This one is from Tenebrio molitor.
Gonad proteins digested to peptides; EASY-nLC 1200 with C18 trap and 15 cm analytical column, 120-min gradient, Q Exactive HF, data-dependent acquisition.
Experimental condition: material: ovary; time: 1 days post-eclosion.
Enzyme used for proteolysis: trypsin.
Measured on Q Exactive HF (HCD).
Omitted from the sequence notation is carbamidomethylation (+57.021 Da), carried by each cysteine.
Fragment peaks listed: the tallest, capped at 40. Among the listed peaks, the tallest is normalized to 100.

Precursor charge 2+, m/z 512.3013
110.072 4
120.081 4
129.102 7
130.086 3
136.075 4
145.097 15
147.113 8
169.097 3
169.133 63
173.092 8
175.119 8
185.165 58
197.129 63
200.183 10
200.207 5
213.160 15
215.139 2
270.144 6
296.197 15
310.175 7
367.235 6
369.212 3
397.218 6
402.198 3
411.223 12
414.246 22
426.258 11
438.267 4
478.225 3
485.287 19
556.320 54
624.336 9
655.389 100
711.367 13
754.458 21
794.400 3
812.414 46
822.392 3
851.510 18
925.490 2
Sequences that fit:
* TAPVVAAPAAR (confidence 99%)
Mods: none
Formula: C45H78N14O13
Error: +0.7 ppm
Share of listed intensity explained: 66%
Backbone bonds with an ion: 7 of 10
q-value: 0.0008
Organism: Tenebrio molitor
Measured neutral mass: 1022.588 Da
Marked peaks: 175.119 is y1, 414.246 is y4, 485.287 is y5, 556.320 is y6, 655.389 is y7, 754.458 is y8, 851.510 is y9, 426.258 is y9^2+, 173.092 is b2, 270.144 is b3, 369.212 is b4, 397.218 is y4-NH3, 145.097 is a2, 169.097 is int. AP, 169.133 is int. PV-CO, 197.129 is int. PV, 296.197 is int. PVV, 367.235 is int. APVV
Probable co-eluting peptide: VITSGGVTYK, charge 2, m/z 512.79; its peaks: 147.113 is y1, 213.160 is b2, 310.175 is y2, 411.223 is y3, 624.336 is y6, 711.367 is y7, 812.414 is y8